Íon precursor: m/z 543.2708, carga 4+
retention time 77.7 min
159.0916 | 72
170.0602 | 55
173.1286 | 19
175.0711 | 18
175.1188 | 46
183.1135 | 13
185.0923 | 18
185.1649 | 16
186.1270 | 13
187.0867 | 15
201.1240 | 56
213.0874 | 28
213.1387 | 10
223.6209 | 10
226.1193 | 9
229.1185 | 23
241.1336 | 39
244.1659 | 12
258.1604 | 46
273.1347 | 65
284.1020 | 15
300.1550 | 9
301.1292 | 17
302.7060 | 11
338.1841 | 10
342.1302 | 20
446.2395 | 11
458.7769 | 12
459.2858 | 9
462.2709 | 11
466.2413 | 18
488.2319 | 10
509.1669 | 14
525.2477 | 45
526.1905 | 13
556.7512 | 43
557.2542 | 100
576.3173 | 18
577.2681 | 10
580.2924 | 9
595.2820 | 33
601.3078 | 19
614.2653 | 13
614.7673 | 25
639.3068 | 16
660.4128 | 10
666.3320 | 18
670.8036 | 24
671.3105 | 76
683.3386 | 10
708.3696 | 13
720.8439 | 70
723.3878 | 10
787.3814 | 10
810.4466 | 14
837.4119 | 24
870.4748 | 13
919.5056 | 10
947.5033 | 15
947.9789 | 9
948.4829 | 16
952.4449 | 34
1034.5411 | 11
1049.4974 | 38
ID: SSTNLDRPLHPDEIEQYR
Conf.: 99%
Molecular formula: C92H144N28O33
Precursor mass error: +4.2 ppm
Backbone bonds with an ion: 10 of 17
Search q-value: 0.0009
Measured neutral mass: 2169.054 Da
Order not fixed by the main ion series: N4-H10
Labelled peaks:
159.0916 | 72 "?"
170.0602 | 55 "?"
173.1286 | 19 "?"
175.0711 | 18 "b2"
175.1188 | 46 "y1"
183.1135 | 13 "?"
185.0923 | 18 "?"
185.1649 | 16 "?"
186.1270 | 13 "?"
187.0867 | 15 "?"
201.1240 | 56 "?"
213.0874 | 28 "?"
213.1387 | 10 "?"
223.6209 | 10 "?"
226.1193 | 9 "?"
229.1185 | 23 "?"
241.1336 | 39 "?"
244.1659 | 12 "?"
258.1604 | 46 "?"
273.1347 | 65 "?"
284.1020 | 15 "?"
300.1550 | 9 "?"
301.1292 | 17 "?"
302.7060 | 11 "?"
338.1841 | 10 "y2"
342.1302 | 20 "int. PDE"
446.2395 | 11 "?"
458.7769 | 12 "?"
459.2858 | 9 "?"
462.2709 | 11 "?"
466.2413 | 18 "y3"
488.2319 | 10 "b13 3+"
509.1669 | 14 "?"
525.2477 | 45 "y8 2+"
526.1905 | 13 "?"
556.7512 | 43 "?"
557.2542 | 100 "?"
576.3173 | 18 "?"
577.2681 | 10 "y4-H2O"
580.2924 | 9 "?"
595.2820 | 33 "y4"
601.3078 | 19 "b11-NH3 2+"
614.2653 | 13 "?"
614.7673 | 25 "?"
639.3068 | 16 "?"
660.4128 | 10 "?"
666.3320 | 18 "?"
670.8036 | 24 "?"
671.3105 | 76 "?"
683.3386 | 10 "?"
708.3696 | 13 "y5"
720.8439 | 70 "?"
723.3878 | 10 "?"
787.3814 | 10 "?"
810.4466 | 14 "?"
837.4119 | 24 "y6"
870.4748 | 13 "?"
919.5056 | 10 "?"
947.5033 | 15 "?"
947.9789 | 9 "y15 2+"
948.4829 | 16 "y15 2+ 13C"
952.4449 | 34 "y7"
1034.5411 | 11 "?"
1049.4974 | 38 "y8"

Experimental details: The study's record names Caenorhabditis elegans and Homo sapiens. Digested with trypsin. Instrument: Q Exactive HF (fragmentation by HCD).